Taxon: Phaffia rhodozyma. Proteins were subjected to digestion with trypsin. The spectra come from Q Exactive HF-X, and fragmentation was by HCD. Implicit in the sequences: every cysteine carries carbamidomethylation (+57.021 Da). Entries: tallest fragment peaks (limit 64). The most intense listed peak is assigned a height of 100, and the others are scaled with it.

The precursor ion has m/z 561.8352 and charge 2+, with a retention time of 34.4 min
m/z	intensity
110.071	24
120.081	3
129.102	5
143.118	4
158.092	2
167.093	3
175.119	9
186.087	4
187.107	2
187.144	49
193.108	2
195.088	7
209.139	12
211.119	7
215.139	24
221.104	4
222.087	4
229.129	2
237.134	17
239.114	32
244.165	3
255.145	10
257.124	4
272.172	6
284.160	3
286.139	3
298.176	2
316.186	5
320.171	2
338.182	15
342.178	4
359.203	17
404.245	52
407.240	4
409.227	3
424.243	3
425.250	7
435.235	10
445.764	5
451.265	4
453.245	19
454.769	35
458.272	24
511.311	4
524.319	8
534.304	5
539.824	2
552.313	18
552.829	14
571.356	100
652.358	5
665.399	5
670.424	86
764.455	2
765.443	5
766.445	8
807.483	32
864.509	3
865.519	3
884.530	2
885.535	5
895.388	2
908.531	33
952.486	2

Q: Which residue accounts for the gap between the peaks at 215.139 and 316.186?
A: The separation is 101.047, consistent with threonine (T) at residue mass 101.048.

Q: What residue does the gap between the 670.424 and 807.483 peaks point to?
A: The gap is 137.059, which matches histidine (H), residue mass 137.059.

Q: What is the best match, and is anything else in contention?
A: TLTHVIVSPR (high)

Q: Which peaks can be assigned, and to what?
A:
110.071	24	imm H
120.081	3	unknown
129.102	5	unknown
143.118	4	unknown
158.092	2	y_1-17
167.093	3	unknown
175.119	9	y_1
186.087	4	unknown
187.107	2	VS internal
187.144	49	a_2
193.108	2	unknown
195.088	7	unknown
209.139	12	HV-28 internal
211.119	7	TH-28 internal
215.139	24	b_2
221.104	4	TH-18 internal
222.087	4	unknown
229.129	2	unknown
237.134	17	HV internal
239.114	32	TH internal
244.165	3	unknown
255.145	10	y_2-17
257.124	4	unknown
272.172	6	y_2
284.160	3	VSP internal
286.139	3	unknown
298.176	2	b_3-18
316.186	5	b_3
320.171	2	THV-18 internal
338.182	15	THV internal
342.178	4	y_3-17
359.203	17	y_3
404.245	52	y_7(2+)
407.240	4	unknown
409.227	3	unknown
424.243	3	unknown
425.250	7	a_4
435.235	10	b_4-18
445.764	5	y_8-18(2+)
451.265	4	LTHV internal
453.245	19	b_4
454.769	35	y_8(2+)
458.272	24	y_4
511.311	4	y_9(2+)
524.319	8	a_5
534.304	5	b_5-18
539.824	2	unknown
552.313	18	b_5
552.829	14	precursor-18(2+)
571.356	100	y_5
652.358	5	unknown
665.399	5	b_6
670.424	86	y_6
764.455	2	unknown
765.443	5	unknown
766.445	8	unknown
807.483	32	y_7
864.509	3	unknown
865.519	3	unknown
884.530	2	unknown
885.535	5	unknown
895.388	2	unknown
908.531	33	y_8
952.486	2	unknown

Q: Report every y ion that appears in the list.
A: y1, y2, y3, y4, y5, y6, y7, y8 and y9.